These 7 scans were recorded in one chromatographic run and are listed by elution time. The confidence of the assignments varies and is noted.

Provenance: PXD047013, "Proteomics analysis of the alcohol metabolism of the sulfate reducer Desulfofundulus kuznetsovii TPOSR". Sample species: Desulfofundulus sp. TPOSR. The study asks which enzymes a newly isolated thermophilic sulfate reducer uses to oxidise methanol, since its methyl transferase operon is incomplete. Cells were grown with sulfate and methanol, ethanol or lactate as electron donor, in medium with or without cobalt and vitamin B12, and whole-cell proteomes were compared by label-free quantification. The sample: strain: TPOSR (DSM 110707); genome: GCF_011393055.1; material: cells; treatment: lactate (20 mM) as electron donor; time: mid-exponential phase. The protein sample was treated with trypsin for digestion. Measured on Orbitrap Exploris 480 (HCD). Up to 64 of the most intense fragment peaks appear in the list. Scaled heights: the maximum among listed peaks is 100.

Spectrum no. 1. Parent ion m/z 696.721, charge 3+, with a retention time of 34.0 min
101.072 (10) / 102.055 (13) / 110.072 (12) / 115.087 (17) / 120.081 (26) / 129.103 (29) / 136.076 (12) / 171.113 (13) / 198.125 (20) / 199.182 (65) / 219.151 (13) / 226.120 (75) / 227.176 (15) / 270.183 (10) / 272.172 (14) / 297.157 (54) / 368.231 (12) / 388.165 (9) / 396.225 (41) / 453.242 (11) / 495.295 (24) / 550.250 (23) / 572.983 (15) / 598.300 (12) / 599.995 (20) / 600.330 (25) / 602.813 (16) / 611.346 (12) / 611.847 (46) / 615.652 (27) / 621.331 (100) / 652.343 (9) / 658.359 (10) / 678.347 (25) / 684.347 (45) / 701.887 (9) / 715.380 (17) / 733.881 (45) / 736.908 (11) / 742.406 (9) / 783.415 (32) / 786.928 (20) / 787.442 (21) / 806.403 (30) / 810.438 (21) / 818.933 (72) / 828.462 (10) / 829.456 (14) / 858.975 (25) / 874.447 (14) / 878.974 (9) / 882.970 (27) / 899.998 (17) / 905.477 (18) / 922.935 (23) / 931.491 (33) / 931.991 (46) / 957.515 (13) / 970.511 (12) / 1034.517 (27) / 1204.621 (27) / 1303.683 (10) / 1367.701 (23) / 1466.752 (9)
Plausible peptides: none found

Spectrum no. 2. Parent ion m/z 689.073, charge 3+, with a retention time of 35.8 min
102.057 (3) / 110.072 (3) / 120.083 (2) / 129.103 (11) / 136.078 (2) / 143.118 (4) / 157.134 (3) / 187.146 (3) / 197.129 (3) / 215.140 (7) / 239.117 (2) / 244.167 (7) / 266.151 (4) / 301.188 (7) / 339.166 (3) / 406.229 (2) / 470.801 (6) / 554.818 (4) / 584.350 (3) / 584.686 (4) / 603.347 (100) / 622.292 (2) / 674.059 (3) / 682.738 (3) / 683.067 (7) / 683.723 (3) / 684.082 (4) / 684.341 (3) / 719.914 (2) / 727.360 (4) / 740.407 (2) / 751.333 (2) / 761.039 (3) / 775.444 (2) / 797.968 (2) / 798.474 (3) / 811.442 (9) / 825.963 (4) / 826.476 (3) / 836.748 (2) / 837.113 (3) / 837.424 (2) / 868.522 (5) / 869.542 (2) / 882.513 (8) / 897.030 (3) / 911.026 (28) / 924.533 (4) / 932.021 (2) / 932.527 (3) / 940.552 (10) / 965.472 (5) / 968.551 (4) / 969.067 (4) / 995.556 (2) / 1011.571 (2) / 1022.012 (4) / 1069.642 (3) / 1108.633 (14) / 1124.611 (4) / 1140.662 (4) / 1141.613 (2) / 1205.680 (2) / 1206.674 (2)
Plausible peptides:
1) ALERGVNALAEAVRVTLGPK picked at isotope +1 (99%)
Fragment matches:
102.057 (3) immonium E / 110.072 (3) unassigned / 120.083 (2) unassigned / 129.103 (11) y1-H2O / 136.078 (2) unassigned / 143.118 (4) unassigned / 157.134 (3) a2 / 187.146 (3) unassigned / 197.129 (3) unassigned / 215.140 (7) unassigned / 239.117 (2) unassigned / 244.167 (7) y2 / 266.151 (4) unassigned / 301.188 (7) y3 / 339.166 (3) unassigned / 406.229 (2) b8++ / 470.801 (6) y9++ / 554.818 (4) unassigned / 584.350 (3) y17+++ / 584.686 (4) y17+++ 13C / 603.347 (100) unassigned / 622.292 (2) unassigned / 674.059 (3) unassigned / 682.738 (3) precursor-H2O+++ / 683.067 (7) precursor-NH3+++ / 683.723 (3) unassigned / 684.082 (4) unassigned / 684.341 (3) unassigned / 719.914 (2) y14++ / 727.360 (4) unassigned / 740.407 (2) b7 / 751.333 (2) unassigned / 761.039 (3) unassigned / 775.444 (2) b15++ / 797.968 (2) y16++ / 798.474 (3) y16++ 13C / 811.442 (9) b8 / 825.963 (4) b16++ / 826.476 (3) unassigned / 836.748 (2) unassigned / 837.113 (3) unassigned / 837.424 (2) unassigned / 868.522 (5) unassigned / 869.542 (2) unassigned / 882.513 (8) b17++ / 897.030 (3) unassigned / 911.026 (28) b18++ / 924.533 (4) b9 / 932.021 (2) y18-NH3++ / 932.527 (3) y18-NH3++ 13C / 940.552 (10) y18++ / 965.472 (5) unassigned / 968.551 (4) unassigned / 969.067 (4) unassigned / 995.556 (2) b10 / 1011.571 (2) unassigned / 1022.012 (4) unassigned / 1069.642 (3) y10 / 1108.633 (14) unassigned / 1124.611 (4) b11 / 1140.662 (4) y11 / 1141.613 (2) unassigned / 1205.680 (2) unassigned / 1206.674 (2) unassigned

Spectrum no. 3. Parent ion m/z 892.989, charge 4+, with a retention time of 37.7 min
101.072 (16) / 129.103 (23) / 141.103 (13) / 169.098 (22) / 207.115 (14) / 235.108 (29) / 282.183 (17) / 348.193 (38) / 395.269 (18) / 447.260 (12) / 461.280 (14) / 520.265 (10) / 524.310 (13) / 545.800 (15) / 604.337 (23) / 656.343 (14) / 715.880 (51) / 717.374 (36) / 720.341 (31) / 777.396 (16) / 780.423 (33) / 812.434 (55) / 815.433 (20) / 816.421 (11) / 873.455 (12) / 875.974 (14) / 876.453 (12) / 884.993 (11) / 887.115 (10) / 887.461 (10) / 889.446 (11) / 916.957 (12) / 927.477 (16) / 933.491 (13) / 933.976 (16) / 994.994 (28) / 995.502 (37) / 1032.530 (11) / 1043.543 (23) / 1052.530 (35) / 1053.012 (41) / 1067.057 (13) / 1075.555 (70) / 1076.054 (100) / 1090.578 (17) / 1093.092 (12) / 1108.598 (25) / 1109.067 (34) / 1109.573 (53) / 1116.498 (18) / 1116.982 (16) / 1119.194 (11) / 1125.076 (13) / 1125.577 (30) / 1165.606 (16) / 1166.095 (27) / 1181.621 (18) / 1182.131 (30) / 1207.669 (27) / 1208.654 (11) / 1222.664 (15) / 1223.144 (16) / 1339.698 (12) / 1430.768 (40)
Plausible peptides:
1) APILEGAQIAQVIVPFMKTEPPYDNVKEVIEK picked at isotope +2 (55%)
Fragment matches:
101.072 (16) immonium Q / 129.103 (23) y1-H2O / 141.103 (13) a2 / 169.098 (22) b2 / 207.115 (14) unassigned / 235.108 (29) unassigned / 282.183 (17) b3 / 348.193 (38) unassigned / 395.269 (18) b4 / 447.260 (12) unassigned / 461.280 (14) unassigned / 520.265 (10) unassigned / 524.310 (13) b5 / 545.800 (15) unassigned / 604.337 (23) unassigned / 656.343 (14) unassigned / 715.880 (51) y12++ / 717.374 (36) unassigned / 720.341 (31) unassigned / 777.396 (16) unassigned / 780.423 (33) b8 / 812.434 (55) unassigned / 815.433 (20) unassigned / 816.421 (11) unassigned / 873.455 (12) unassigned / 875.974 (14) unassigned / 876.453 (12) unassigned / 884.993 (11) unassigned / 887.115 (10) unassigned / 887.461 (10) unassigned / 889.446 (11) unassigned / 916.957 (12) unassigned / 927.477 (16) unassigned / 933.491 (13) unassigned / 933.976 (16) unassigned / 994.994 (28) unassigned / 995.502 (37) unassigned / 1032.530 (11) unassigned / 1043.543 (23) unassigned / 1052.530 (35) unassigned / 1053.012 (41) unassigned / 1067.057 (13) unassigned / 1075.555 (70) unassigned / 1076.054 (100) unassigned / 1090.578 (17) unassigned / 1093.092 (12) unassigned / 1108.598 (25) b21-H2O++ / 1109.067 (34) unassigned / 1109.573 (53) unassigned / 1116.498 (18) unassigned / 1116.982 (16) unassigned / 1119.194 (11) unassigned / 1125.076 (13) unassigned / 1125.577 (30) unassigned / 1165.606 (16) unassigned / 1166.095 (27) unassigned / 1181.621 (18) unassigned / 1182.131 (30) unassigned / 1207.669 (27) unassigned / 1208.654 (11) unassigned / 1222.664 (15) unassigned / 1223.144 (16) unassigned / 1339.698 (12) unassigned / 1430.768 (40) y12

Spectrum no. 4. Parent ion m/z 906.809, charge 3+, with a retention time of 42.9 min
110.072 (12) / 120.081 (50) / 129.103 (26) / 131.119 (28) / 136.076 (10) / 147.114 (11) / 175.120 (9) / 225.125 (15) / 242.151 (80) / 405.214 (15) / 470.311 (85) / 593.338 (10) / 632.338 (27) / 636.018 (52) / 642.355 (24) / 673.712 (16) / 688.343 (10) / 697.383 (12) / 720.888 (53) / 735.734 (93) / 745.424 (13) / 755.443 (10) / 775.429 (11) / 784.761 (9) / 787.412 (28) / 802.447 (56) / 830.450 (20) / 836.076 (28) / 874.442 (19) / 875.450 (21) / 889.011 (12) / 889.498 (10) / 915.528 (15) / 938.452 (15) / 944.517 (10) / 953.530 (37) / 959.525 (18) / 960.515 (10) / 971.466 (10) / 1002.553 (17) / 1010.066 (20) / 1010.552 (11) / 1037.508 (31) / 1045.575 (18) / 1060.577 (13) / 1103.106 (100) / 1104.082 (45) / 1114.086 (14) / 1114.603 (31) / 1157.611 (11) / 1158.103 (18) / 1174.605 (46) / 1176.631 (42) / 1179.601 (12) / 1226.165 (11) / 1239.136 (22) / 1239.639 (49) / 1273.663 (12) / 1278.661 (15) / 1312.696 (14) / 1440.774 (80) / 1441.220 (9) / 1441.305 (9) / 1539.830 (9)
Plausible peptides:
1) LQYSPENPLHVPPWTGFIGDPVVR (99%)
Fragment matches:
110.072 (12) immonium H / 120.081 (50) immonium F / 129.103 (26) unassigned / 131.119 (28) unassigned / 136.076 (10) immonium Y / 147.114 (11) unassigned / 175.120 (9) y1 / 225.125 (15) b2-NH3 / 242.151 (80) b2 / 405.214 (15) b3 / 470.311 (85) y4 / 593.338 (10) unassigned / 632.338 (27) unassigned / 636.018 (52) unassigned / 642.355 (24) y6 / 673.712 (16) unassigned / 688.343 (10) b12++ / 697.383 (12) unassigned / 720.888 (53) y13++ / 735.734 (93) unassigned / 745.424 (13) unassigned / 755.443 (10) y7 / 775.429 (11) unassigned / 784.761 (9) unassigned / 787.412 (28) unassigned / 802.447 (56) unassigned / 830.450 (20) y15-NH3++ / 836.076 (28) unassigned / 874.442 (19) unassigned / 875.450 (21) unassigned / 889.011 (12) unassigned / 889.498 (10) unassigned / 915.528 (15) unassigned / 938.452 (15) unassigned / 944.517 (10) unassigned / 953.530 (37) unassigned / 959.525 (18) y9 / 960.515 (10) unassigned / 971.466 (10) unassigned / 1002.553 (17) unassigned / 1010.066 (20) unassigned / 1010.552 (11) unassigned / 1037.508 (31) unassigned / 1045.575 (18) unassigned / 1060.577 (13) y10 / 1103.106 (100) unassigned / 1104.082 (45) unassigned / 1114.086 (14) y20++ / 1114.603 (31) unassigned / 1157.611 (11) y21++ / 1158.103 (18) y21++ 13C / 1174.605 (46) unassigned / 1176.631 (42) unassigned / 1179.601 (12) b10 / 1226.165 (11) unassigned / 1239.136 (22) y22++ / 1239.639 (49) y22++ 13C / 1273.663 (12) unassigned / 1278.661 (15) b11 / 1312.696 (14) unassigned / 1440.774 (80) y13 / 1441.220 (9) unassigned / 1441.305 (9) unassigned / 1539.830 (9) y14

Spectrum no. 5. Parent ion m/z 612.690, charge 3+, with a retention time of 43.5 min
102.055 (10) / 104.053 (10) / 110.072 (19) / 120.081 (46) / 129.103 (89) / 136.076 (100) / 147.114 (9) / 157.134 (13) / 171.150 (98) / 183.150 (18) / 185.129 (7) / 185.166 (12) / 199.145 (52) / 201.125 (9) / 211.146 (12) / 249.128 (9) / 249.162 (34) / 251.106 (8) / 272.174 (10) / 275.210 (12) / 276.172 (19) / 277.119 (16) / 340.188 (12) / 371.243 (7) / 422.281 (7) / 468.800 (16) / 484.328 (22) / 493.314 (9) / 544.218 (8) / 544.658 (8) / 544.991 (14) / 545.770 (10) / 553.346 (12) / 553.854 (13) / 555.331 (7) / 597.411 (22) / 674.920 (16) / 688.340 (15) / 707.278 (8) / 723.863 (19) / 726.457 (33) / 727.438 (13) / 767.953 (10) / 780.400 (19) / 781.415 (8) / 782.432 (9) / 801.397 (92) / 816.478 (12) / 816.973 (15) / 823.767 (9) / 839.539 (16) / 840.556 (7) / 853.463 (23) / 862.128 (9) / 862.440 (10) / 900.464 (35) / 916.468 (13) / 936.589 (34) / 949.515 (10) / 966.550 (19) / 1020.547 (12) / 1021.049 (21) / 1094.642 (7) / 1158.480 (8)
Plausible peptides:
1) REVLGMDVPLELIVPR (99%)
Fragment matches:
102.055 (10) immonium E / 104.053 (10) immonium M / 110.072 (19) unassigned / 120.081 (46) unassigned / 129.103 (89) unassigned / 136.076 (100) unassigned / 147.114 (9) unassigned / 157.134 (13) unassigned / 171.150 (98) unassigned / 183.150 (18) unassigned / 185.129 (7) unassigned / 185.166 (12) unassigned / 199.145 (52) unassigned / 201.125 (9) unassigned / 211.146 (12) unassigned / 249.128 (9) unassigned / 249.162 (34) unassigned / 251.106 (8) unassigned / 272.174 (10) y2 / 275.210 (12) unassigned / 276.172 (19) unassigned / 277.119 (16) unassigned / 340.188 (12) PLE internal / 371.243 (7) y3 / 422.281 (7) unassigned / 468.800 (16) y8++ / 484.328 (22) y4 / 493.314 (9) unassigned / 544.218 (8) unassigned / 544.658 (8) unassigned / 544.991 (14) unassigned / 545.770 (10) unassigned / 553.346 (12) unassigned / 553.854 (13) unassigned / 555.331 (7) b5 / 597.411 (22) y5 / 674.920 (16) unassigned / 688.340 (15) unassigned / 707.278 (8) unassigned / 723.863 (19) unassigned / 726.457 (33) y6 / 727.438 (13) unassigned / 767.953 (10) unassigned / 780.400 (19) unassigned / 781.415 (8) unassigned / 782.432 (9) unassigned / 801.397 (92) b7 / 816.478 (12) unassigned / 816.973 (15) unassigned / 823.767 (9) unassigned / 839.539 (16) y7 / 840.556 (7) unassigned / 853.463 (23) unassigned / 862.128 (9) unassigned / 862.440 (10) unassigned / 900.464 (35) b8 / 916.468 (13) unassigned / 936.589 (34) y8 / 949.515 (10) unassigned / 966.550 (19) unassigned / 1020.547 (12) unassigned / 1021.049 (21) unassigned / 1094.642 (7) unassigned / 1158.480 (8) unassigned

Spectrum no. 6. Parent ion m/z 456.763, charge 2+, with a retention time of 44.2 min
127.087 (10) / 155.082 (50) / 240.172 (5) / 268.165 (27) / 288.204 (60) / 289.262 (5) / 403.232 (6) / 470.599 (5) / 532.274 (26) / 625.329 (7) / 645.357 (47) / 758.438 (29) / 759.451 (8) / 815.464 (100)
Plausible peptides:
1) PGLLEDLR (99%)
Fragment matches:
127.087 (10) a2 / 155.082 (50) b2 / 240.172 (5) a3 / 268.165 (27) b3 / 288.204 (60) y2 / 289.262 (5) unassigned / 403.232 (6) y3 / 470.599 (5) unassigned / 532.274 (26) y4 / 625.329 (7) unassigned / 645.357 (47) y5 / 758.438 (29) y6 / 759.451 (8) unassigned / 815.464 (100) y7

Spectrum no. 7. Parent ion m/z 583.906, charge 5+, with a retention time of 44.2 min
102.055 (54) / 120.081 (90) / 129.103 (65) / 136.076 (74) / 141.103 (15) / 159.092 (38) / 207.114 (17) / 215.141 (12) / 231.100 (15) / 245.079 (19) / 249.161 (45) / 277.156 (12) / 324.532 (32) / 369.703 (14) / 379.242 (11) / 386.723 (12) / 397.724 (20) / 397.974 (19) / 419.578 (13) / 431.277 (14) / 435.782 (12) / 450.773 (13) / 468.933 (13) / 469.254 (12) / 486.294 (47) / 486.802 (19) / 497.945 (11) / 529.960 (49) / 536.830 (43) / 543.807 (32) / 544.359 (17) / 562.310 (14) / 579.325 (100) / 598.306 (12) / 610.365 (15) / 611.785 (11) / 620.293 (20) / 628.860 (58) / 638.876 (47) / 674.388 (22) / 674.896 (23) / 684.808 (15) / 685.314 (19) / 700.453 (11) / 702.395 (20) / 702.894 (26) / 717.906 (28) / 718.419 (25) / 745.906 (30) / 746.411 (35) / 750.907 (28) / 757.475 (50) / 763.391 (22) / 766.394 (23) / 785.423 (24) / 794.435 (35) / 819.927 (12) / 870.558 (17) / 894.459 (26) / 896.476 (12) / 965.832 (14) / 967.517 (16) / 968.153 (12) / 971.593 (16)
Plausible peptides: none found